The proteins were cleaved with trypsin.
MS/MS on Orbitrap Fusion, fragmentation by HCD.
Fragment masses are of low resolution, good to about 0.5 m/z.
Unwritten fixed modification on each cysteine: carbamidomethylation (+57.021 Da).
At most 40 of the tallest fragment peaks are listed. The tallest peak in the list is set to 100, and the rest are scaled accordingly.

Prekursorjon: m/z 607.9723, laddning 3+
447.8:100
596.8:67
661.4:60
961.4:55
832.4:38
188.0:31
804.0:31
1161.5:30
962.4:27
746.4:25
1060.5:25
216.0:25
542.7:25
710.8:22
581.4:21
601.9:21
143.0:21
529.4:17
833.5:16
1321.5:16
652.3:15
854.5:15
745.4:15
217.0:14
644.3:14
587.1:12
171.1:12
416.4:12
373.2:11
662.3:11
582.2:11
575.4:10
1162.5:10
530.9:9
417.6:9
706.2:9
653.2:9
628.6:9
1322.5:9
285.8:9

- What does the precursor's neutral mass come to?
  Subtract 1.00728 from the m/z and multiply the result by 3: 1820.895 Da.

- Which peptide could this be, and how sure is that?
  NTDAVCTVESTDIIKR
P(correct): 0.99

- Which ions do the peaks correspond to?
  529.4 [y4], 644.3 [y5], 745.4 [y6], 373.2 [y6^2], 832.4 [y7], 961.4 [y8], 1060.5 [y9], 530.9 [y9^2], 1161.5 [y10], 581.4 [y10^2], 1321.5 [y11], 661.4 [y11^2], 710.8 [y12^2], 746.4 [y13^2], 804.0 [y14^2], 854.5 [y15^2], 216.0 [b2], 652.3 [y11-H2O^2], 188.0 [a2], 601.9 [prec-H2O^3], 833.5 [y7 iso1], 962.4 [y8 iso1], 1162.5 [y10 iso1], 1322.5 [y11 iso1]

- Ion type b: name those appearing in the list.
  b2.

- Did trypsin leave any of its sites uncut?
  Yes; the enzyme missed 1, after K15.

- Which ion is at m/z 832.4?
  What appears at m/z 832.4 is y7, namely the last 7 residues (STDIIKR), charge 1+.